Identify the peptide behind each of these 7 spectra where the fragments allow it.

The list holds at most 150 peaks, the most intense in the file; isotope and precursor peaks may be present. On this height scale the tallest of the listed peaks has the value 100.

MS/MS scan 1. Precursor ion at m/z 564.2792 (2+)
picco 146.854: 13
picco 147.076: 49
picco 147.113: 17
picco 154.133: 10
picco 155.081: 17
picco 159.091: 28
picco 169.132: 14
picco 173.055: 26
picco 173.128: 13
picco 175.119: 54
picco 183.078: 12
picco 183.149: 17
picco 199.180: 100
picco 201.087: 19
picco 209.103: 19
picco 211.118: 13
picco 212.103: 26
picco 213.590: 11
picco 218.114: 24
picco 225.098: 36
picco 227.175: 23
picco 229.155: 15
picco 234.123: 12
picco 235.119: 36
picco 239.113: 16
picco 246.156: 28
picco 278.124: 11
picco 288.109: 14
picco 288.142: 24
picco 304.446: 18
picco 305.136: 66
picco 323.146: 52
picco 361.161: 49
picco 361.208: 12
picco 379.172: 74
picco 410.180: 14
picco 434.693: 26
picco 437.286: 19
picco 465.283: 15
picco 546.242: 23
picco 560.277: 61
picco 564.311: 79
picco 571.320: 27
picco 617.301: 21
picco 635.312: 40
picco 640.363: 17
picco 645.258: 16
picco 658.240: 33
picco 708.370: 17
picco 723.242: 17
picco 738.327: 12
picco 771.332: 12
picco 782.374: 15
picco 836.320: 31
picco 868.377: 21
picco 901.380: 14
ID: no peptide assigned

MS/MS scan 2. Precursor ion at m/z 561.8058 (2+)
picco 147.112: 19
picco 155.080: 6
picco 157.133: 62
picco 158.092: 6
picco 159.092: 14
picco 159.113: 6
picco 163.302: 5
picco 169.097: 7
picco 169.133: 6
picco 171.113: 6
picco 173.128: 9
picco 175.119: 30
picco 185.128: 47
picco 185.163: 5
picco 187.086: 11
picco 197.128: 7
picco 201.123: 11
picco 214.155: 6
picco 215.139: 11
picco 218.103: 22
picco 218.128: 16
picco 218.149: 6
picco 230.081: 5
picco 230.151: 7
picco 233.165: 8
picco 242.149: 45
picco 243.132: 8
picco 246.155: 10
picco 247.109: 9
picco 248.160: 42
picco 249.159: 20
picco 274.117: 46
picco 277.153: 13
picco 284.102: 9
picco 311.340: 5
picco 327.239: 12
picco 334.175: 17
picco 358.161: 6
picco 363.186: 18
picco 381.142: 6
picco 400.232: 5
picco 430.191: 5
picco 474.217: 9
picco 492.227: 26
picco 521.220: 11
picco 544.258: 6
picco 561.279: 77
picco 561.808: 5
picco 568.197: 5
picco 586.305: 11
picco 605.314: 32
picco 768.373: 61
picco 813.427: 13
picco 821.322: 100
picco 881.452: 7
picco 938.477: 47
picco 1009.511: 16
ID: LQIYEEISK (medium, 80%)
Identified fragments:
- y1, 147.112
- a2, 214.155
- b2, 242.149
- a3, 327.239
- y5, 605.314
- y6, 768.373
- y7, 881.452
- y8, 1009.511

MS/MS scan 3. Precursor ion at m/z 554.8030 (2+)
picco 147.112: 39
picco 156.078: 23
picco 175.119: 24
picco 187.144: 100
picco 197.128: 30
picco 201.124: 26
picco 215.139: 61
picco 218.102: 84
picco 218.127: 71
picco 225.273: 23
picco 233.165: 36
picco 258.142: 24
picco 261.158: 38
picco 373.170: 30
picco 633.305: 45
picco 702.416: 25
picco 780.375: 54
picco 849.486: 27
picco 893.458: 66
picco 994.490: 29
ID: unassigned

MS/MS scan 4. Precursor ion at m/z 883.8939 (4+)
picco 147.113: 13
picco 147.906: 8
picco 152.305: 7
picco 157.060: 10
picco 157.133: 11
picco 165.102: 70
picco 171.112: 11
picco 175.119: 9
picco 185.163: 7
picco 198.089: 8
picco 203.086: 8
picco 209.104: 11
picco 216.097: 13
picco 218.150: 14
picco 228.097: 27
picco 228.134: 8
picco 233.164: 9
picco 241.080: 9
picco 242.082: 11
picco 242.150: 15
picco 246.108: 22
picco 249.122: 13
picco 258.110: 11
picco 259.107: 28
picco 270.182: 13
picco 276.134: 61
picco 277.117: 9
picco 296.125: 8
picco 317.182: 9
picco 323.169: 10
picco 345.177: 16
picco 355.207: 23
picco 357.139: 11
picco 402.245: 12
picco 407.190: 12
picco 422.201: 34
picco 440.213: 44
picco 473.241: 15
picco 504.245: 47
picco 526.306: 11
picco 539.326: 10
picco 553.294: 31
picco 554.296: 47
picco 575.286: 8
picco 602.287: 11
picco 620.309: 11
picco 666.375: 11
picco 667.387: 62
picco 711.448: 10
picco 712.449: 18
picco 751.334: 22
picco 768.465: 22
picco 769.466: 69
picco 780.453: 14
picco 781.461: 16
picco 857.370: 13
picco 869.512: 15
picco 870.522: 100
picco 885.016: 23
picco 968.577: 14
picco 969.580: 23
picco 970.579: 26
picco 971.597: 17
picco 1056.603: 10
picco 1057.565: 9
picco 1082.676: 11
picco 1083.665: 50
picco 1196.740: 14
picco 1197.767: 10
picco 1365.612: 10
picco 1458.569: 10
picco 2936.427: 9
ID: no confident match

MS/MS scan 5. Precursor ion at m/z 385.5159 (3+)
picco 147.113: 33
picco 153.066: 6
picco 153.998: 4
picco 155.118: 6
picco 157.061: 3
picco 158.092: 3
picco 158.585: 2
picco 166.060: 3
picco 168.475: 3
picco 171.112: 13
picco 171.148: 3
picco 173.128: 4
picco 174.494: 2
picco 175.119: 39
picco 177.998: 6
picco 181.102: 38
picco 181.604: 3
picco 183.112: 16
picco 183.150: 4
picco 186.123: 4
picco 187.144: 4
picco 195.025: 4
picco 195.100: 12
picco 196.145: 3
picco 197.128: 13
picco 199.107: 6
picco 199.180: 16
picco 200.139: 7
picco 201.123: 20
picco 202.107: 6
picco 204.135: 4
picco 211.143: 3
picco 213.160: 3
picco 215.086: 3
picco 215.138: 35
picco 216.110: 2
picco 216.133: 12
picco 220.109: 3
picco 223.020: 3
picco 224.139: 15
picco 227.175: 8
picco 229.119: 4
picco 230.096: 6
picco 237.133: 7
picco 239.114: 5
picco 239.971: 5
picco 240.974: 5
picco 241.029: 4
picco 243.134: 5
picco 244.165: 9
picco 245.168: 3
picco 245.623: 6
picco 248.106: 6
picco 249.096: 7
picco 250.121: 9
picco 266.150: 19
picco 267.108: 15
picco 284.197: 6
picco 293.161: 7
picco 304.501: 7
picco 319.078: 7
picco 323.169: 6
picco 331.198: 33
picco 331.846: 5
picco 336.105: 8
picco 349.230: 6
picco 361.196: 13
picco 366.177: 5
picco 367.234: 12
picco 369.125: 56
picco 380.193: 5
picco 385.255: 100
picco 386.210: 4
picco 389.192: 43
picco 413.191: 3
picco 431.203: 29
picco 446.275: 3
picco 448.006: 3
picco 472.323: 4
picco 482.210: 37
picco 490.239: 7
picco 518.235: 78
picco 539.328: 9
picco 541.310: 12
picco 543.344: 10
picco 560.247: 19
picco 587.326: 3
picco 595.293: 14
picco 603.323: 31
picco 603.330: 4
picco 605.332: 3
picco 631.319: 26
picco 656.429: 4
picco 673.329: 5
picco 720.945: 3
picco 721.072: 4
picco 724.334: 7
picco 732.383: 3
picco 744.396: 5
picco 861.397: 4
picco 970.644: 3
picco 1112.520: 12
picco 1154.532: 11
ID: unknown

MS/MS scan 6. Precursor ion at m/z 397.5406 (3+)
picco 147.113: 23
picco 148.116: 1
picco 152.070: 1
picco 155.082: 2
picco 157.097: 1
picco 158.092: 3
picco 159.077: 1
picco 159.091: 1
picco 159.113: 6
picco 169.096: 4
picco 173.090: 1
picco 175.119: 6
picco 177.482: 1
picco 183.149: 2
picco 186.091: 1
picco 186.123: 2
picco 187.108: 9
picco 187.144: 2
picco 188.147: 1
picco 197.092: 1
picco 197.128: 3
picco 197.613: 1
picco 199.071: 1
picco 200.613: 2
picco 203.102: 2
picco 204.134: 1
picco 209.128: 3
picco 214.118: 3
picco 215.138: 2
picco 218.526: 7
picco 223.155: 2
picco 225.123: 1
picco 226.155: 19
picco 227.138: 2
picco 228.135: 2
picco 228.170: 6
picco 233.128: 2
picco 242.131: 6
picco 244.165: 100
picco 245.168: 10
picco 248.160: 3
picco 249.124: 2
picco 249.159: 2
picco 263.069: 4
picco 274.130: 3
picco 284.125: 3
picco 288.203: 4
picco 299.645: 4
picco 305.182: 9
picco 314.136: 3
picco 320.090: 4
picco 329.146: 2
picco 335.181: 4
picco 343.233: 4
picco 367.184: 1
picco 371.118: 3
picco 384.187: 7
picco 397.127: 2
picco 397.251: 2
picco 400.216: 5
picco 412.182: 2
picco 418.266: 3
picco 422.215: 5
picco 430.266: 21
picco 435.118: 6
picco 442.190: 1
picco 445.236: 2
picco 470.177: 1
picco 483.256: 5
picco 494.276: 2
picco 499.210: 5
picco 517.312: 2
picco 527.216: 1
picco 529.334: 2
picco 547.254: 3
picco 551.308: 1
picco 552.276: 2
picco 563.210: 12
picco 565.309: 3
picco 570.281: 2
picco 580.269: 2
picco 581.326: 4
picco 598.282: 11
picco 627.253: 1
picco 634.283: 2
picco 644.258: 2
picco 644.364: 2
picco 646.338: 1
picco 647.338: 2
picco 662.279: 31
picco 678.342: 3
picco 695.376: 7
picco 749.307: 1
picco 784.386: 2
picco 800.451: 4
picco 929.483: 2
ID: VKGDM[Oxidation]DVSVPK (high, 99%)
Modifications: oxidation on M5
Chemical formula: C50H87N13O18S
Intensity explained: 62%
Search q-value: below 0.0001
Protein match: Neuroblast differentiation-associated protein AHNAK (AHNAK, Q09666)
Organism: Homo sapiens
Identified fragments:
- y1, 147.113
- y1 isotope, 148.116
- internal VS-CO, 159.113
- internal VS-H2O, 169.096
- internal KG, 186.123
- internal VS, 187.108
- internal VP, 197.128
- b4^2, 200.613
- y2-H2O, 226.155
- y2-NH3, 227.138
- b2, 228.170
- y2, 244.165
- y2 isotope, 245.168
- internal DM[Oxidation], 263.069
- b5^2, 274.130
- internal GDM[Oxidation], 320.090
- y3, 343.233
- b4, 400.216
- y4, 430.266
- internal GDM[Oxidation]D, 435.118
- b5-CH4SO, 483.256
- y5, 529.334
- b5, 547.254
- b6-CH4SO, 598.282
- a6, 634.283
- y6, 644.364
- b6, 662.279
- b8-CH4SO, 784.386

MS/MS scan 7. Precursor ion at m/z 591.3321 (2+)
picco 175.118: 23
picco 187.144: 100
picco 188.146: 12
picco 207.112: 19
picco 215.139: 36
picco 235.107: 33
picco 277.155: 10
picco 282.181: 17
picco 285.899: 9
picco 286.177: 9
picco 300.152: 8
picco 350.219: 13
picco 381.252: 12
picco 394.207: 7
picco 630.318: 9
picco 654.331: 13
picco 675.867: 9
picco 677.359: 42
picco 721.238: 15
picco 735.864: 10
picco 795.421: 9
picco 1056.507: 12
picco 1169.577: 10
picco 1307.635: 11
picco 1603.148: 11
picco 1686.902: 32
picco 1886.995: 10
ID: no reliable match

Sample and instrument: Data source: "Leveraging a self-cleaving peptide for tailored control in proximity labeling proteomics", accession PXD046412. Sample: Homo sapiens. The study tests a T2A self-cleaving peptide and a non-cleavable mutant as matched controls for TurboID proximity labeling, so that the protein of interest is present in both experimental and control setups. It is applied to find interactors of the glucocorticoid receptor and the SARS-CoV-2 nucleocapsid and NSP7 proteins in doxycycline-inducible human cells. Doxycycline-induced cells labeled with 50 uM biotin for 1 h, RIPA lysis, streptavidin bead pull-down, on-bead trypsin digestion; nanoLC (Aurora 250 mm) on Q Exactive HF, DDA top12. The peptides result from digestion with trypsin. Instrument of acquisition: Q Exactive HF. Where isotope peaks gave a fragment's charge, it was converted to its singly charged m/z.